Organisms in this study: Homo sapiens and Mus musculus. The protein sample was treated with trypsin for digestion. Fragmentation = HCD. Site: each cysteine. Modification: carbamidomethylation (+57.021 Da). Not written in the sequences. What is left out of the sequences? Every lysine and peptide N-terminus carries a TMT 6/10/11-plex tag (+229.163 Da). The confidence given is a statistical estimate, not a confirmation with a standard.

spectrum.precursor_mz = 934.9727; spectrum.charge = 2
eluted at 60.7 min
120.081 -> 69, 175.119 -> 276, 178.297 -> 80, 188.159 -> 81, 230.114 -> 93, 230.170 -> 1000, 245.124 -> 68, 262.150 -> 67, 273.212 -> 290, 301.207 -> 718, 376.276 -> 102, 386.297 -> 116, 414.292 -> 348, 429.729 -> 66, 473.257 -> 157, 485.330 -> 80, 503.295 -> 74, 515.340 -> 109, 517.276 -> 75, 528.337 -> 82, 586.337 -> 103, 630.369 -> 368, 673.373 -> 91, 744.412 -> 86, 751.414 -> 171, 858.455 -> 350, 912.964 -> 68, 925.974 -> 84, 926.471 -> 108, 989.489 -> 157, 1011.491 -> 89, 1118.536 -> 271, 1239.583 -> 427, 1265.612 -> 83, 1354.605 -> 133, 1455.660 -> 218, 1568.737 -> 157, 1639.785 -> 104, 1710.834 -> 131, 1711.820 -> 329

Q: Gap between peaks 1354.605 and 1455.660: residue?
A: A difference of 101.055 is observed; it matches threonine (T), residue mass 101.048.

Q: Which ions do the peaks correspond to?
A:
y1 +R	175.119
y2 +S	262.150
y4 +QI	503.295
y6 +FT	751.414
y8 +ME	1011.491
y10 +NN	1239.583
y11 +D	1354.605
y12 +T	1455.660
y13 +L	1568.737
b1 +A	301.207
b2 +L	414.292
b3 +T	515.340
b4 +D	630.369
b5 +N	744.412
b6 +N	858.455
b7 +M	989.489
b8 +E	1118.536
b9 +F	1265.612
y2-NH3	245.124
y5-H2O	586.337
a1	273.212
a2	386.297
parent-H2O^2	925.974
parent-NH3^2	926.471
internal TQ	230.114
imm(F)	120.081
tag ion	230.170

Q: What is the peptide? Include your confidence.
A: ALTDNNMEFTQISR - secure, 99%

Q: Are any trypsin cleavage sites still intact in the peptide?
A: No.

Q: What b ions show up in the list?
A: b1, b2, b3, b4, b5, b6, b7, b8 and b9.

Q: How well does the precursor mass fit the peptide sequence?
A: Calculated m/z: 934.9723; error: +0.4 ppm.

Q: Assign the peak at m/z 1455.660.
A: m/z 1455.660 represents y12, namely the last 12 residues (TDNNMEFTQISR), charge 1+.